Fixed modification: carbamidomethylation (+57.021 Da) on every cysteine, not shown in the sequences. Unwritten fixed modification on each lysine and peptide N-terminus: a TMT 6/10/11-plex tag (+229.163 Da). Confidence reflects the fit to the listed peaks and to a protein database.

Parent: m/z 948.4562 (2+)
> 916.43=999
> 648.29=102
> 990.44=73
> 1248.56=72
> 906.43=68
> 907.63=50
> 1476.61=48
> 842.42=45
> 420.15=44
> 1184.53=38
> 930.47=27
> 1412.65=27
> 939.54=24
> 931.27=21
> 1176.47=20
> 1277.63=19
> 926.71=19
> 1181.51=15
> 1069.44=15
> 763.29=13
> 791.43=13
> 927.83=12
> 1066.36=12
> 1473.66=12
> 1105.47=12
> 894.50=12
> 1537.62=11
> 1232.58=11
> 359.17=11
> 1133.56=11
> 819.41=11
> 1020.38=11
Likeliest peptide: EM(ox)LTADNLDIDNMR - 0.99
PTMs: oxidation on M2
Theoretical neutral mass: 1894.8968 Da
Explained intensity: 28%
From protein: Pseudouridylate synthase 7 homolog (PUS7, Q96PZ0)
Location: 549-562
Taxon: Homo sapiens
Order not fixed by the main ion series: M2-A5, N7-L8, I10-D11, N12-R14
Fragment assignments:
> 916.43=999 <?>
> 648.29=102 <y5>
> 990.44=73 <y8>
> 1248.56=72 <b9>
> 906.43=68 <b6>
> 907.63=50 <b6+i>
> 1476.61=48 <b11>
> 842.42=45 <?>
> 420.15=44 <y3>
> 1184.53=38 <?>
> 930.47=27 <?>
> 1412.65=27 <?>
> 939.54=24 <parent-H2O(2+)>
> 931.27=21 <?>
> 1176.47=20 <?>
> 1277.63=19 <?>
> 926.71=19 <?>
> 1181.51=15 <?>
> 1069.44=15 <?>
> 763.29=13 <y6>
> 791.43=13 <b5>
> 927.83=12 <?>
> 1066.36=12 <?>
> 1473.66=12 <?>
> 1105.47=12 <?>
> 894.50=12 <?>
> 1537.62=11 <?>
> 1232.58=11 <?>
> 359.17=11 <b1>
> 1133.56=11 <b8>
> 819.41=11 <?>
> 1020.38=11 <?>

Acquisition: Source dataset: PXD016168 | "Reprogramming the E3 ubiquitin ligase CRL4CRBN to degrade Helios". The material is from Homo sapiens. Enzyme: trypsin. Precursors were fragmented using CID; instrument: Orbitrap Fusion Lumos. MS2 resolution: low (0.5 m/z tolerance).